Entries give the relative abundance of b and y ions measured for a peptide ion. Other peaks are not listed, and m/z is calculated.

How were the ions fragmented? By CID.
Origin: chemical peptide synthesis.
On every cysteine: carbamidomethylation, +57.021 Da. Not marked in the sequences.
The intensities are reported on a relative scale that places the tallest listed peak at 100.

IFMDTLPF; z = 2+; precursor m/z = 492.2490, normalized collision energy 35
166.09 6 y1
261.16 9 b2
263.14 100 y2
376.22 4 y3
392.20 6 b3
477.27 19 y4
507.23 3 b4
592.30 4 y5
608.27 6 b5
721.36 80 b6
723.34 11 y6
818.41 9 b7
870.41 3 y7

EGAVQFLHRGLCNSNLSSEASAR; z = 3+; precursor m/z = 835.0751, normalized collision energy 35
246.16 1 y2
258.11 2 b3
267.14 1 y5²⁺
333.19 3 y3
354.17 3 y7²⁺
357.18 3 b4
404.23 22 y4
410.71 2 y8²⁺
485.24 5 b5
511.25 8 y10²⁺
519.78 3 b9²⁺
533.27 11 y5
548.29 4 b10²⁺
568.27 3 y11²⁺
604.83 19 b11²⁺
620.30 18 y6
632.30 5 b6
648.29 8 y12²⁺
684.85 9 b12²⁺
704.83 20 y13²⁺
707.33 56 y7
733.34 18 y14²⁺
741.87 11 b13²⁺
745.39 12 b7
785.38 14 b14²⁺
811.39 62 y15²⁺
820.42 58 y8
842.40 11 b15²⁺
879.92 82 y16²⁺
882.45 12 b8
898.95 17 b16²⁺
934.46 28 y9
936.46 74 y17²⁺
942.46 10 b17²⁺
985.98 5 b18²⁺
1009.99 89 y18²⁺
1021.49 18 y10
1038.55 8 b9
1050.50 32 b19²⁺
1074.02 100 y19²⁺
1086.02 4 b20²⁺
1095.57 2 b10
1123.56 15 y20²⁺
1129.53 8 b21²⁺
1135.53 15 y11
1165.05 2 b22²⁺
1187.59 2 y22²⁺
1208.65 8 b11
1295.56 17 y12
1368.68 1 b12
1408.65 3 y13
1465.67 4 y14
1482.73 1 b13

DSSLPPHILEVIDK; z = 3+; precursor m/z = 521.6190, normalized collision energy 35
203.07 3 b2
262.14 1 y2
290.10 2 b3
302.17 1 y5²⁺
358.71 1 y6²⁺
375.22 2 y3
403.18 5 b4
415.26 1 y7²⁺
424.22 1 b8²⁺
474.29 1 y4
480.76 1 b9²⁺
483.78 2 y8²⁺
500.24 2 b5
532.31 2 y9²⁺
545.28 1 b10²⁺
580.84 100 y10²⁺
597.29 1 b6
603.33 1 y5
637.38 16 y11²⁺
680.90 26 y12²⁺
708.87 1 b13²⁺
716.42 1 y6
829.50 1 y7
847.43 1 b8
960.51 1 b9
966.56 1 y8
1063.61 1 y9
1089.56 1 b10
1160.67 1 y10

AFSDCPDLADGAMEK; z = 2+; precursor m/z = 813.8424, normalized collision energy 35
276.16 4 y2
306.14 2 b3
361.16 1 y7²⁺
407.20 7 y3
421.17 5 b4
475.22 1 y9²⁺
478.23 11 y4
523.74 3 y10²⁺
535.25 14 y5
581.20 22 b5
603.76 17 y11²⁺
650.28 22 y6
661.27 4 y12²⁺
678.26 3 b6
704.79 21 y13²⁺
721.32 22 y7
778.32 10 y14²⁺
793.28 8 b7
834.40 7 y8
906.37 11 b8
949.43 7 y9
977.40 9 b9
1046.48 100 y10
1092.43 11 b10
1149.45 3 b11
1206.51 23 y11
1220.49 8 b12
1321.54 8 y12
1351.53 4 b13
1408.57 11 y13
1480.57 6 b14

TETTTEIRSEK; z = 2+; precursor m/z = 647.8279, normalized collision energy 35
231.10 11 b2
276.16 1 y2
332.15 4 b3
363.19 5 y3
381.21 1 y6²⁺
431.74 2 y7²⁺
433.19 1 b4
482.26 9 y8²⁺
510.25 11 b9²⁺
519.29 18 y4
532.78 100 y9²⁺
534.24 3 b5
574.78 2 b10²⁺
597.30 7 y10²⁺
632.37 32 y5
663.28 2 b6
761.42 19 y6
776.37 1 b7
862.46 31 y7
932.47 8 b8
963.51 21 y8
1019.50 7 b9
1064.56 27 y9
1148.54 15 b10
1193.60 1 y10

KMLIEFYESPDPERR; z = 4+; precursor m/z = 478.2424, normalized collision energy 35
154.09 1 y3³⁺
166.11 1 y2²⁺
175.12 2 y1
186.44 1 y4³⁺
187.12 1 b3²⁺
230.63 1 y3²⁺
243.66 2 b4²⁺
257.14 3 y6³⁺
260.14 1 b2
279.16 15 y4²⁺
286.15 2 y7³⁺
308.18 6 b5²⁺
329.16 3 y8³⁺
331.22 8 y2
336.67 2 y5²⁺
373.23 6 b3
381.71 7 b6²⁺
385.20 17 y6²⁺
460.26 11 y3
463.25 9 b7²⁺
475.55 1 y11³⁺
486.31 14 b4
493.24 100 y8²⁺
513.25 5 y12³⁺
527.77 14 b8²⁺
550.94 2 y13³⁺
557.32 8 y4
571.28 5 b9²⁺
574.77 40 y9²⁺
579.28 2 b14³⁺
594.62 5 y14³⁺
615.35 33 b5
619.81 1 b10²⁺
648.30 25 y10²⁺
672.34 1 y5
677.32 3 b11²⁺
712.83 3 y11²⁺
762.42 22 b6
769.37 1 y12²⁺
769.40 1 y6
790.37 2 b13²⁺
856.43 1 y7
868.42 1 b14²⁺
891.43 1 y14²⁺
925.49 2 b7
1054.53 1 b8
1141.56 1 b9
1148.53 1 y9

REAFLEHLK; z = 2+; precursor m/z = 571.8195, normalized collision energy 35
260.20 6 y2
286.15 1 b2
309.17 1 b5²⁺
320.19 1 y5²⁺
357.19 1 b3
397.26 9 y3
429.25 1 y7²⁺
442.22 100 b7²⁺
493.77 1 y8²⁺
498.77 38 b8²⁺
504.26 1 b4
526.30 5 y4
617.34 6 b5
639.38 1 y5
746.38 35 b6
786.45 1 y6
857.49 2 y7
883.44 30 b7
986.53 2 y8
996.53 13 b8

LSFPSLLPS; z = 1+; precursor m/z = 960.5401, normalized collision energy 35
316.19 1 y3
348.19 1 b3
429.27 1 y4
445.24 1 b4
532.28 2 b5
613.36 20 y6
645.36 20 b6
758.44 100 b7
760.42 12 y7
847.46 1 y8
855.50 4 b8

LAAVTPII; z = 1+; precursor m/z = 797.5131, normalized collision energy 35
245.19 3 y2
256.17 3 b3
342.24 100 y3
355.23 3 b4
443.29 69 y4
456.28 87 b5
542.35 10 y5
553.33 10 b6
613.39 9 y6
666.42 74 b7
684.43 2 y7